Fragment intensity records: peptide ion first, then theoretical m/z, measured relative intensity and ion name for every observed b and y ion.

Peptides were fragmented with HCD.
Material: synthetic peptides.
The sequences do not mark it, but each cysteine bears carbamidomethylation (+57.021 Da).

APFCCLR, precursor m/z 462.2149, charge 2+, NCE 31
(169.097, 16) b2
(175.119, 15) y1
(288.203, 5) y2
(304.636, 1) y4++
(316.166, 4) b3
(378.170, 5) y5++
(426.696, 100) y6++
(448.234, 18) y3
(608.264, 76) y4
(755.333, 94) y5
(852.385, 13) y6

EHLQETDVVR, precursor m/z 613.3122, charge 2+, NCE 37
(175.119, 30) y1
(267.109, 100) b2
(274.187, 7) y2
(373.256, 45) y3
(380.193, 32) b3
(427.188, 2) b7++
(480.261, 1) y8++
(488.283, 7) y4
(508.251, 3) b4
(526.256, 1) b9++
(548.791, 12) y9++
(589.330, 25) y5
(637.294, 1) b5
(718.373, 31) y6
(846.432, 60) y7
(853.369, 2) b7
(952.437, 1) b8
(959.516, 79) y8
(1096.575, 1) y9

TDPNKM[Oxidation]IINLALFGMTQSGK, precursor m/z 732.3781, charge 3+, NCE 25
(147.113, 7) y1
(204.134, 8) y2
(217.082, 25) b2
(291.166, 16) y3
(408.700, 7) b7++
(419.225, 7) y4
(428.205, 9) y8++
(465.242, 6) b8++
(484.747, 5) y9++
(520.266, 25) y10++
(520.273, 25) y5
(522.263, 33) b9++
(578.805, 59) b10++
(614.324, 73) b11++
(651.313, 13) y6
(670.866, 11) b12++
(703.308, 4) b6
(708.334, 90) y7
(772.911, 7) b14++
(816.392, 12) b7
(855.403, 100) y8
(929.476, 13) b8
(968.487, 64) y9
(990.026, 38) y18++
(996.500, 4) b18++
(1039.524, 31) y10
(1043.519, 14) b9
(1047.540, 10) y19++
(1152.608, 4) y11
(1227.640, 12) b11
(1266.651, 10) y12
(1340.724, 5) b12

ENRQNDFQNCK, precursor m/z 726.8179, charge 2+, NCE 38
(147.113, 17) y1
(307.143, 62) y2
(379.165, 3) b6++
(400.194, 14) b3
(406.174, 1) y6++
(421.186, 26) y3
(452.699, 1) b7++
(516.728, 1) b8++
(528.253, 6) b4
(549.245, 5) y4
(642.295, 9) b5
(662.297, 5) y10++
(696.313, 14) y5
(757.322, 100) b6
(811.340, 3) y6
(904.391, 33) b7
(925.383, 2) y7
(1032.449, 31) b8
(1146.492, 23) b9
(1306.523, 3) b10

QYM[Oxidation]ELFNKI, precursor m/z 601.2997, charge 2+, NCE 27
(132.102, 32) y1
(260.197, 65) y2
(292.129, 19) b2
(374.240, 59) y3
(455.739, 16) y7++
(521.308, 100) y4
(535.752, 37) b8++
(568.207, 15) b4
(634.392, 42) y5
(681.291, 15) b5
(763.435, 59) y6
(828.360, 11) b6
(910.470, 51) y7
(942.403, 10) b7

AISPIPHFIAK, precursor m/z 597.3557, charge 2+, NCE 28
(147.113, 4) y1
(185.128, 33) b2
(218.150, 5) y2
(272.160, 14) b3
(331.234, 2) y3
(356.711, 8) y6++
(369.213, 3) b4
(413.253, 4) y7++
(432.242, 1) b8++
(461.779, 24) y8++
(478.302, 4) y4
(482.297, 2) b5
(505.295, 59) y9++
(561.837, 1) y10++
(615.361, 3) y5
(712.414, 100) y6
(716.409, 1) b7
(825.498, 7) y7
(863.477, 5) b8
(922.551, 43) y8
(976.561, 2) b9
(1009.583, 43) y9
(1047.599, 2) b10

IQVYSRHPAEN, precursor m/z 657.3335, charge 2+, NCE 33
(133.061, 5) y1
(242.150, 100) b2
(262.103, 7) y2
(333.140, 3) y3
(341.218, 18) b3
(430.193, 36) y4
(442.741, 7) b7++
(487.228, 3) y8++
(491.267, 4) b8++
(504.282, 2) b4
(526.785, 14) b9++
(536.762, 9) y9++
(567.252, 4) y5
(591.307, 21) b10++
(591.314, 21) b5
(600.791, 19) y10++
(723.353, 5) y6
(747.415, 16) b6
(810.385, 18) y7
(884.474, 35) b7
(973.449, 45) y8
(1052.564, 3) b9
(1072.517, 59) y9
(1181.606, 1) b10
(1200.576, 4) y10

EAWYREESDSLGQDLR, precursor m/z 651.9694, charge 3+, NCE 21
(175.119, 2) y1
(201.087, 5) b2
(266.148, 2) y4++
(288.203, 9) y2
(294.659, 4) y5++
(351.201, 7) y6++
(387.166, 3) b3
(394.717, 5) y7++
(403.230, 6) y3
(452.230, 2) y8++
(482.712, 1) b7++
(495.746, 2) y9++
(531.289, 12) y4
(583.741, 3) b9++
(588.310, 100) y5
(627.257, 11) b10++
(683.799, 4) b11++
(701.394, 15) y6
(702.839, 7) y12++
(712.310, 3) b12++
(776.339, 1) b13++
(784.371, 16) y13++
(788.426, 10) y7
(833.853, 2) b14++
(877.411, 26) y14++
(903.453, 4) y8
(912.929, 2) y15++
(964.416, 1) b7
(990.485, 4) y9
(1166.475, 2) b9
(1253.507, 6) b10